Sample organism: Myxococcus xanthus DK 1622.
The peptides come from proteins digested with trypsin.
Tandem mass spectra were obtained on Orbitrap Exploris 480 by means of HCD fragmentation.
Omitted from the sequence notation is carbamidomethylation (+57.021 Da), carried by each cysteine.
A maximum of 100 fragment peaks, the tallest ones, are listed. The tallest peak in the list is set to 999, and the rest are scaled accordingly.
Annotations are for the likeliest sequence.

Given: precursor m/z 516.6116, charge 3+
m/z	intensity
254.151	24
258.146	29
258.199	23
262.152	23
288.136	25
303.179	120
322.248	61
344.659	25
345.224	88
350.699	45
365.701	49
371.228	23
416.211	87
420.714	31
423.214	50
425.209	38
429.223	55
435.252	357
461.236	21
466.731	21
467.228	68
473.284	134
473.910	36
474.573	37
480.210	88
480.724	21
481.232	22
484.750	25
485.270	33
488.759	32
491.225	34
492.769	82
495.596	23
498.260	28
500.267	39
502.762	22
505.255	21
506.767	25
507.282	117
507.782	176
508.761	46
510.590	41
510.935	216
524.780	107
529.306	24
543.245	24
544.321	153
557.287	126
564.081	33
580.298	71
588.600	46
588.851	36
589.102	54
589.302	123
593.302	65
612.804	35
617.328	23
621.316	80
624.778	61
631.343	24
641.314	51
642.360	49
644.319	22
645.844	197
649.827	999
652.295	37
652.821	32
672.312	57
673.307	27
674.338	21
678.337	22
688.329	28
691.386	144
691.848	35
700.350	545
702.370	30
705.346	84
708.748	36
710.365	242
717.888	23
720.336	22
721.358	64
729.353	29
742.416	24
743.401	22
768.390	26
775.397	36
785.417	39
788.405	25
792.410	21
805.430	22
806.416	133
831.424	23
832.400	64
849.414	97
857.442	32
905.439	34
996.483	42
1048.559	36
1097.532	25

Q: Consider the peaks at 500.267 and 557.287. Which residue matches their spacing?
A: The interval measures 57.020 and matches glycine (G), residue mass 57.021.

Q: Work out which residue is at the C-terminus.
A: The residue is arginine (R).

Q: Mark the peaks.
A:
- 710.365: y13^2+
- 510.935: precursor-17^3+
- 645.844: y12^2+
- 544.321: y5
- 691.386: y6
- 473.284: y4
- 806.416: y7
- 557.287: b5
- 589.302: y11^2+
- 524.780: y10^2+
- 345.224: y3
- 580.298: y11-18^2+
- 593.302: b11-18^2+
- 429.223: b8^2+
- 500.267: b4
- 1048.559: y10
- 473.910: y13^3+
- 857.442: b8
- 420.714: b8-17^2+
- 258.146: b2
- 788.405: y7-18
- 742.416: b7
- 371.228: b3
- 502.762: b9^2+

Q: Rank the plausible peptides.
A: KEIEGGKDFAQVAR (confidence 99%)